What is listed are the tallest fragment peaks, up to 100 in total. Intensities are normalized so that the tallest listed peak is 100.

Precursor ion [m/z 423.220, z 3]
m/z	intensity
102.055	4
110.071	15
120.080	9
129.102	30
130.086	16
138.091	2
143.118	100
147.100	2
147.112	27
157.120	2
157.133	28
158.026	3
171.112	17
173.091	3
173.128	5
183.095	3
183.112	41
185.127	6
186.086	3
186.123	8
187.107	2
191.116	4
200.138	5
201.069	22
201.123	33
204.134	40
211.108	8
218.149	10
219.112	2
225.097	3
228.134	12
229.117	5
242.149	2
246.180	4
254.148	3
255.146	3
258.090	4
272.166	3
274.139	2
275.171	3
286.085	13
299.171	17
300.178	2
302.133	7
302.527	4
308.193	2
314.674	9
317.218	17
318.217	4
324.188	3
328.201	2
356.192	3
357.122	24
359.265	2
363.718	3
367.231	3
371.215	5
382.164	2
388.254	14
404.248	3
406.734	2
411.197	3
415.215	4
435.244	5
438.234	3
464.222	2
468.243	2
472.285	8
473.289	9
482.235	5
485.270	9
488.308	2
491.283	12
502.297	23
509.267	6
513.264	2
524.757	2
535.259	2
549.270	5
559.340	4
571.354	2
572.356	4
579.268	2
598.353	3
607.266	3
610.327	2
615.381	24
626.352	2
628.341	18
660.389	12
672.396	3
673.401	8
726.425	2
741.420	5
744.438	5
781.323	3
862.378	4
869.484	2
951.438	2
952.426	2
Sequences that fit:
* GLC(nem)GAIHSSVAK (0.99)
Formula: C54H90N16O17S
Share of listed intensity explained: 44%
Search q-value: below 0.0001
Measured neutral mass: 1266.638 Da
Fragment annotation: {"immonium H": 110.071, "y(1)-H2O": 129.102, "y(1)-NH3": 130.086, "a(2)": 143.118, "y(1)": 147.112, "b(2)": 171.112, "y(2)-H2O": 200.138, "y(2)-NH3": 201.123, "y(2)": 218.149, "internal GAI": 242.149, "internal SSV": 274.139, "y(6) 2+": 314.674, "y(3)": 317.218, "internal C(nem)GA": 357.122, "y(7) 2+": 371.215, "y(4)": 404.248, "y(8) 2+": 406.734, "internal HSSV": 411.197, "y(9) 2+": 435.244, "y(5)": 491.283, "y(10) 2+": 549.270, "y(6)-H2O": 610.327, "y(6)": 628.341, "y(7)": 741.420, "y(9)": 869.484, "b(9)": 951.438}

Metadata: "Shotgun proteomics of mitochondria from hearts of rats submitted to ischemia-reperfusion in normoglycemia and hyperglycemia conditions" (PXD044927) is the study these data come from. The sample was taken from Rattus norvegicus. Experimental condition: material: cardiac mitochondria; treatment: ex vivo ischemia-reperfusion; medium: hyperglycemic Krebs-Henseleit buffer. Proteolytic enzyme: trypsin. Instrument of acquisition: Q Exactive HF.